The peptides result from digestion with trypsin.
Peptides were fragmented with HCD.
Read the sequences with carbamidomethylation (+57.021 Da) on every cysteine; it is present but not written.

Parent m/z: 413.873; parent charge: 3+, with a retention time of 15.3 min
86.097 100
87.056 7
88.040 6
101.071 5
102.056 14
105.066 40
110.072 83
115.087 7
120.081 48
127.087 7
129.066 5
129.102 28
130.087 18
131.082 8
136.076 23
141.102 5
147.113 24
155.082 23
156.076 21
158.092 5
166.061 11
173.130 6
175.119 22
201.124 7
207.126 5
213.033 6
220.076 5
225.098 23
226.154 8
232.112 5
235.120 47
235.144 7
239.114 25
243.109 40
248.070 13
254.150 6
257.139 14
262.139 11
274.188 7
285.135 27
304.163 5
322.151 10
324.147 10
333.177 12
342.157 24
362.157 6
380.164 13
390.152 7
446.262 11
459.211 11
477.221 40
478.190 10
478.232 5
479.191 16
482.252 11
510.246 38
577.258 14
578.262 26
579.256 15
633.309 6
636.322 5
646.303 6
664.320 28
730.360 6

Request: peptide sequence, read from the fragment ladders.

The precursor m/z of 413.873 at charge 3+ translates to a neutral mass of 1238.597 Da.

y series (read from the C-terminus; start 19.018, water plus a proton):
y1 156.076: +137.058 = H
y2 243.109: +87.033 = S
y3 380.164: +137.055 = H
y4 477.221: +97.057 = P
y ion 633.309: +156.088 = maybe R, or G + V; order not shown
y ion 730.360: +97.051 = P
From the last y ion to the intact peptide (MH+): 509.24 = a gap (residues unknown)

b series read N-terminus first; origin at a proton (1.007):
b2 285.135: +284.128 = maybe F + H; order not shown
b3 342.157: +57.022 = G
b5 510.246: +168.089 = maybe A + P; order not shown
b7 664.320: +154.074 = maybe G + P; order not shown

b 664.320 plus y 633.309 differs from the neutral mass plus two protons by 57.02 = G
b 664.320 plus y 477.221 differs from the neutral mass plus two protons by 99.07 = V

These singly charged ions give only part of the sequence: {284.128}G{168.089}PGVPHSH.

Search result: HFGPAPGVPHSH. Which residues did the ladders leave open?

Gap 284.128 -> HF (284.127)
Gap 168.089 -> PA (168.090)
Its calculated mass is 1238.594 Da, and the precursor gives 1238.597.

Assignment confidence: firm, 99%
Assignments: H immonium at 110.07, F immonium at 120.08, int. PH at 235.12, y4 at 477.22, y2 at 243.11, b5 at 510.25, b7 at 664.32, b2 at 285.14, y4^2+ at 239.11, b3 at 342.16, int. GP at 155.08, y2-18 at 225.10, y1 at 156.08, a2 at 257.14, y3 at 380.16, a5 at 482.25, y4-18 at 459.21, b3-18 at 324.15, int. PHS at 322.15, int. GP-28 at 127.09, y3-18 at 362.16, y6 at 633.31, int. PGV at 254.15, y7 at 730.36, int. PH-28 at 207.13, a7 at 636.32